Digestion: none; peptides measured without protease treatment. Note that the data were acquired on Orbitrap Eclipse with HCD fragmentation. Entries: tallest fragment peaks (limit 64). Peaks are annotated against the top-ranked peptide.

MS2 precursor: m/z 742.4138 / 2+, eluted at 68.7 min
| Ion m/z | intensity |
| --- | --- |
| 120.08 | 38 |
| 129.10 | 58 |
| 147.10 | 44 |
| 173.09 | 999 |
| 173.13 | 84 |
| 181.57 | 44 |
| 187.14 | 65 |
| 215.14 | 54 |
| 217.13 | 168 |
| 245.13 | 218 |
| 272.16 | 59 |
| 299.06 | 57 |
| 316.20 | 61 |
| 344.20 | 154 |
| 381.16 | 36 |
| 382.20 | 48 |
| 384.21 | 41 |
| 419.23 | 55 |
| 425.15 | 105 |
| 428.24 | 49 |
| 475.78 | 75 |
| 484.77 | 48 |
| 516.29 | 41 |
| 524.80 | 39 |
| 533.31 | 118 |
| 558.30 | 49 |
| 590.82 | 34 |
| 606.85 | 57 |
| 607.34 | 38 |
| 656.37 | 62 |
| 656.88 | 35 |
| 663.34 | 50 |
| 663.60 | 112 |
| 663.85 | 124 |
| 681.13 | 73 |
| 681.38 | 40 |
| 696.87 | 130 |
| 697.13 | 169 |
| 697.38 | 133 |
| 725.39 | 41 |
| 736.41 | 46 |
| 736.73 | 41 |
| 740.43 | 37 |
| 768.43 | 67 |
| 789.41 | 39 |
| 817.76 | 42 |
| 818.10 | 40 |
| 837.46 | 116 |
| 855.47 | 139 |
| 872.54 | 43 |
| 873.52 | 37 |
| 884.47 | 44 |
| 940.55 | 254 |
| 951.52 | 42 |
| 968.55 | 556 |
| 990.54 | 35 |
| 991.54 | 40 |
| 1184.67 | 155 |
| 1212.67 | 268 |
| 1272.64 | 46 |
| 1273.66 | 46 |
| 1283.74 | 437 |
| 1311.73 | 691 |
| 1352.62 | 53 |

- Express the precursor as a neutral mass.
  Mass (neutral) 1482.813 Da, computed as (m/z − 1.00728) × 2.

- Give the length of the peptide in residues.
  Residue count: 14.

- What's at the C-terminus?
  G = glycine.

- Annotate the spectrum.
  y2 +PG at 173.09, y3 +V at 272.16, y4 +F at 419.23, y5 +P at 516.29, b5 at 558.30, b7 +PL at 768.43, b8 +S at 855.47, b8++ at 428.24, b9 +L at 968.55, b9++ at 484.77, b10++ +P at 533.31, b11 +F at 1212.67, b11++ at 606.85, b12 +V at 1311.73, b12++ at 656.37, b8-H2O at 837.46, b9-NH3 at 951.52, b9-H2O++ at 475.78, b10-NH3++ at 524.80, a7 at 740.43, a9 at 940.55, a11 at 1184.67, a12 at 1283.74, PF-CO internal at 217.13, PF internal at 245.13, PFV internal at 344.20, imm F at 120.08

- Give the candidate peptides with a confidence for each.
  SRLNSPLSLPFVPG 99%

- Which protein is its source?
  Opiorphin prepropeptide (OPRPN, Q99935), residues 55 to 68.

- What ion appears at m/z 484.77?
  m/z 484.77 is assigned as b9++, that is, the first 9 residues (SRLNSPLSL), charge 2+.